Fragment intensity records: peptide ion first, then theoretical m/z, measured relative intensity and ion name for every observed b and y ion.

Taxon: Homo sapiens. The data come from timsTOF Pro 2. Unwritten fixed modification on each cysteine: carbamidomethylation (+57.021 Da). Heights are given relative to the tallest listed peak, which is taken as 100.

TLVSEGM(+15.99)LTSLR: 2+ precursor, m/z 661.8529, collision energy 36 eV
-----
* [215.1390, 54] (b2+)
* [288.2030, 52] (y2+)
* [314.2074, 32] (b3+)
* [375.2350, 100] (y3+)
* [401.2395, 50] (b4+)
* [476.2827, 52] (y4+)
* [587.3035, 32] (b6+)
* [589.3668, 46] (y5+)
* [736.4022, 34] (y6+)
* [793.4236, 38] (y7+)
* [922.4662, 32] (y8+)
* [948.4706, 26] (b9+)
* [1009.4983, 64] (y9+)
* [1108.5667, 54] (y10+)
-----

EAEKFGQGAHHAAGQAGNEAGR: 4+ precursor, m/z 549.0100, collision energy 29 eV
-----
* [603.2845, 81] (y6+)
* [638.3005, 91] (y13++)
* [662.3144, 68] (b6+)
* [667.8154, 100] (b13++)
* [674.3217, 96] (y7+)
* [760.3555, 50] (b15++)
-----

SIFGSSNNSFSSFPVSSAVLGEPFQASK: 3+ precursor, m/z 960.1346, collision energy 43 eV
-----
* [234.1448, 62] (y2+)
* [433.2405, 66] (y4+)
* [579.2773, 85] (b6+)
* [677.3617, 92] (y6+)
* [758.9039, 100] (y15++)
* [806.4043, 78] (y7+)
* [807.3632, 59] (b8+)
* [863.4258, 49] (y8+)
* [976.5098, 56] (y9+)
* [1233.6473, 53] (y12+)
* [1362.5961, 52] (b13+)
-----

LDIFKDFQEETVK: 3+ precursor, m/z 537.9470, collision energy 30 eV
-----
* [246.1812, 100] (y2+)
* [347.2289, 87] (y3+)
* [440.2342, 56] (b7++)
* [504.2635, 49] (b8++)
* [562.2852, 59] (y9++)
* [605.3141, 51] (y5+)
* [633.3061, 43] (b10++)
* [635.8193, 45] (y10++)
* [683.8299, 54] (b11++)
* [692.3614, 86] (y11++)
* [749.8748, 63] (y12++)
* [880.4411, 54] (y7+)
* [995.4680, 20] (y8+)
-----

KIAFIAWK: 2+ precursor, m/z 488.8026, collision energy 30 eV
-----
* [333.1921, 32] (y2+)
* [404.2292, 44] (y3+)
* [517.3133, 42] (y4+)
* [573.3759, 69] (b5+)
* [644.4130, 20] (b6+)
* [664.3817, 39] (y5+)
* [735.4188, 78] (y6+)
* [830.4923, 45] (b7+)
* [848.5029, 100] (y7+)
-----

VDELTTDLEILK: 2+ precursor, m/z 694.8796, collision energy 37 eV
-----
* [260.1969, 40] (y2+)
* [344.1452, 28] (b3+)
* [457.2293, 20] (b4+)
* [502.3235, 64] (y4+)
* [558.2770, 51] (b5+)
* [615.4076, 32] (y5+)
* [730.4345, 31] (y6+)
* [774.3516, 30] (b7+)
* [831.4822, 100] (y7+)
* [932.5299, 83] (y8+)
* [1045.6140, 31] (y9+)
* [1174.6565, 36] (y10+)
-----

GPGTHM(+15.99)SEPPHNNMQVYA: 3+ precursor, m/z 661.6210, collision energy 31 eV
-----
* [253.1183, 60] (y2+)
* [572.7457, 92] (b11++)
* [585.7717, 86] (y10++)
* [597.2449, 100] (b6+)
* [686.7886, 59] (b13++)
* [752.3088, 62] (b14++)
* [813.3196, 78] (b8+)
* [816.3381, 92] (b15++)
* [835.8561, 63] (y14++)
* [865.8723, 86] (b16++)
* [947.4040, 78] (b17++)
* [1144.4840, 42] (b11+)
-----

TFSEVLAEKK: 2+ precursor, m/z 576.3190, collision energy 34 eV
-----
* [275.2078, 21] (y2+)
* [336.1554, 87] (b3+)
* [404.2504, 62] (y3+)
* [465.1980, 58] (b4+)
* [475.2875, 44] (y4+)
* [588.3715, 36] (y5+)
* [687.4399, 70] (y6+)
* [816.4825, 53] (y7+)
* [877.4302, 32] (b8+)
* [903.5146, 100] (y8+)
* [1050.5830, 45] (y9+)
-----

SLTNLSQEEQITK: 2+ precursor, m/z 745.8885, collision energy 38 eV
-----
* [302.1711, 31] (b3+)
* [489.3031, 24] (y4+)
* [529.2980, 24] (b5+)
* [618.3457, 19] (y5+)
* [747.3883, 100] (y6+)
* [875.4469, 28] (y7+)
* [962.4789, 28] (y8+)
* [1075.5630, 16] (y9+)
-----

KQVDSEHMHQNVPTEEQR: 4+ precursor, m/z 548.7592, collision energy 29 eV
-----
* [561.2627, 43] (y4+)
* [667.7990, 100] (b11++)
* [687.3308, 86] (b6+)
* [759.3632, 53] (y6+)
* [858.4316, 56] (y7+)
* [955.4302, 61] (b8+)
-----

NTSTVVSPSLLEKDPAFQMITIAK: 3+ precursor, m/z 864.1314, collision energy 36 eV
-----
* [404.1776, 67] (b4+)
* [503.2460, 91] (b5+)
* [560.3152, 93] (y10++)
* [602.3144, 82] (b6+)
* [746.3974, 100] (y13++)
* [804.4648, 76] (y7+)
* [902.9975, 75] (y16++)
* [986.5153, 71] (b10+)
* [1044.5741, 87] (y19++)
* [1080.0563, 83] (b20++)
* [1094.1083, 79] (y20++)
* [1099.5994, 36] (b11+)
* [1119.6230, 79] (y10+)
* [1144.6322, 83] (y21++)
* [1188.1482, 69] (y22++)
-----

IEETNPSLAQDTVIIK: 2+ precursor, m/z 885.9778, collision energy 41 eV
-----
* [243.1339, 65] (b2+)
* [260.1969, 71] (y2+)
* [372.1765, 64] (b3+)
* [373.2809, 32] (y3+)
* [472.3493, 52] (y4+)
* [473.2242, 9] (b4+)
* [573.3970, 62] (y5+)
* [587.2672, 100] (b5+)
* [688.4240, 38] (y6+)
* [771.3519, 32] (b7+)
* [816.4825, 38] (y7+)
* [884.4360, 33] (b8+)
* [887.5197, 56] (y8+)
* [1184.6885, 38] (y11+)
* [1298.7314, 42] (y12+)
-----